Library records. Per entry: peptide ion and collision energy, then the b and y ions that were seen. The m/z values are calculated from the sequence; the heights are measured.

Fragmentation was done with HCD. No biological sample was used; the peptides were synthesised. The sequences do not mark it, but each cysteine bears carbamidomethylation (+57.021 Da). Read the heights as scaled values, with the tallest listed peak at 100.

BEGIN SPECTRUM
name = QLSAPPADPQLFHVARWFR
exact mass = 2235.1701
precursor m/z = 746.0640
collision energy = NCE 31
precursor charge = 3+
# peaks
175.119:5 "y(1)";242.150:10 "b(2)";
329.182:3 "b(3)";400.219:2 "b(4)";
728.902:100 "y(11)^2";786.415:2 "y(12)^2";
786.912:2 "b(15)^2";821.934:3 "y(13)^2";
870.460:16 "y(14)^2";918.986:46 "y(15)^2";
954.505:7 "y(16)^2";998.021:22 "y(17)^2"
END SPECTRUM

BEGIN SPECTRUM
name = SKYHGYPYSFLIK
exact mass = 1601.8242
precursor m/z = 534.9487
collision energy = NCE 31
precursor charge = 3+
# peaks
147.113:26 "y(1)";216.134:6 "b(2)";
258.632:2 "b(4)^2";260.197:17 "y(2)";
287.143:10 "b(5)^2";368.674:41 "b(6)^2";
373.281:10 "y(3)";417.201:24 "b(7)^2";
434.252:89 "y(7)^2";498.732:10 "b(8)^2";
515.784:3 "y(8)^2";516.257:6 "b(4)";
520.349:11 "y(4)";542.248:6 "b(9)^2";
573.278:16 "b(5)";607.381:52 "y(5)";
612.824:8 "y(10)^2";615.783:14 "b(10)^2";
672.325:10 "b(11)^2";694.356:12 "y(11)^2";
736.341:48 "b(6)";758.403:2 "y(12)^2";
770.445:44 "y(6)";833.394:2 "b(7)";
867.497:100 "y(7)";1030.561:2 "y(8)";
1083.489:2 "b(9)";1087.582:11 "y(9)";
1230.558:5 "b(10)"
END SPECTRUM

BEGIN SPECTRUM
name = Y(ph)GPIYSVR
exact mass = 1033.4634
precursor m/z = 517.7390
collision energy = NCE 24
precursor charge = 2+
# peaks
175.119:7 "y(1)";274.187:5 "y(2)";
301.058:4 "b(2)";361.219:38 "y(3)";
367.713:89 "y(6)^2";396.224:9 "y(7)^2";
398.111:9 "b(3)";511.195:15 "b(4)";
524.283:100 "y(4)";637.367:12 "y(5)";
674.259:11 "b(5)";734.420:13 "y(6)";
791.441:7 "y(7)"
END SPECTRUM

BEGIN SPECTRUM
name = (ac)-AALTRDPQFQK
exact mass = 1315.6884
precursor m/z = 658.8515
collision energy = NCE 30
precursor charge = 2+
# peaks
147.113:15 "y(1)";185.092:9 "b(2)";
275.171:11 "y(2)";298.176:8 "b(3)";
399.224:4 "b(4)";422.240:18 "y(3)";
448.235:2 "b(8)^2";510.267:2 "y(8)^2";
521.769:2 "b(9)^2";550.298:2 "y(4)";
555.325:7 "b(5)";566.809:4 "y(9)^2";
602.328:5 "y(10)^2";647.351:66 "y(5)";
670.352:100 "b(6)";762.378:3 "y(6)";
767.405:3 "b(7)";895.463:39 "b(8)";
918.479:3 "y(7)";1019.527:8 "y(8)";
1042.532:25 "b(9)";1132.611:2 "y(9)";
1170.590:14 "b(10)";1203.648:1 "y(10)"
END SPECTRUM

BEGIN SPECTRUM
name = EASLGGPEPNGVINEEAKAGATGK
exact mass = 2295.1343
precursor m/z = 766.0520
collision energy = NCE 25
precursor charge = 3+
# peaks
147.113:1 "y(1)";201.087:7 "b(2)";
204.134:2 "y(2)";288.119:19 "b(3)";
305.182:2 "y(3)";401.203:6 "b(4)";
416.730:2 "y(9)^2";433.241:3 "y(5)";
458.225:5 "b(5)";504.278:4 "y(6)";
515.246:5 "b(6)";538.273:3 "y(11)^2";
594.815:4 "y(12)^2";632.373:2 "y(7)";
644.349:1 "y(13)^2";672.859:4 "y(14)^2";
703.410:3 "y(8)";729.881:1 "y(15)^2";
741.341:4 "b(8)";778.407:79 "y(16)^2";
832.452:3 "y(9)";842.929:3 "y(17)^2";
891.455:60 "y(18)^2";919.966:52 "y(19)^2";
948.477:100 "y(20)^2";961.495:2 "y(10)";
1005.019:11 "y(21)^2";1048.535:8 "y(22)^2";
1075.538:4 "y(11)";1108.527:2 "b(12)";
1188.622:5 "y(12)";1344.712:2 "y(14)";
1555.807:2 "y(16)"
END SPECTRUM